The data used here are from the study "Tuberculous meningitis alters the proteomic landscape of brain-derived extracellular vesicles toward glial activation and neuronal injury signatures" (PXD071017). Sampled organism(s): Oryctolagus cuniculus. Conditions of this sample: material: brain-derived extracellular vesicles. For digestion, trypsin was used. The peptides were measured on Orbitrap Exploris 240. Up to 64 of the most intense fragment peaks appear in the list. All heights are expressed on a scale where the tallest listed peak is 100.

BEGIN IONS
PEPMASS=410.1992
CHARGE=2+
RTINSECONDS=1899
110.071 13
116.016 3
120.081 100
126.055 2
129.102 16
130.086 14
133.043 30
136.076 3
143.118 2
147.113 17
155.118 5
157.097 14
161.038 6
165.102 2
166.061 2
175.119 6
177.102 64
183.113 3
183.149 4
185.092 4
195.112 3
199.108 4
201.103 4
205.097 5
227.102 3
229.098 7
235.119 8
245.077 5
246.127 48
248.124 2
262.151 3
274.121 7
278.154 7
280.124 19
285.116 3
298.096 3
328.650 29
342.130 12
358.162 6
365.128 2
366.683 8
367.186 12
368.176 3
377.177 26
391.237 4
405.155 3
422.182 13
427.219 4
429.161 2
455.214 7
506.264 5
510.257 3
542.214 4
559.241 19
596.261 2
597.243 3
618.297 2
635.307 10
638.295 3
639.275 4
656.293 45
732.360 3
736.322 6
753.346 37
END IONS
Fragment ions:
129.102,y1-H2O
130.086,y1-NH3
147.113,y1
157.097,a2
185.092,b2
278.154,y2
366.683,y6++
391.237,y3
429.161,b4
506.264,y4
635.307,y5
732.360,y6
Proposed sequence: SPEDLMK
P(correct): 0.90
Modifications: none
Formula: C34H58N8O13S
Calculated monoisotopic mass: 818.3844 Da
Bonds covered: 6 of 6
Organism: Oryctolagus cuniculus
Measured neutral mass: 818.384 Da
Residues whose order the peaks leave open: none
Probably mixed in: GFC(+57.02)LPPHC(+57.02)SR/3 at m/z 410.85, with y1 175.119, b2 205.097, y2 262.151, b3 365.128, y3 422.182, y4 559.241, y5 656.293, y6 753.346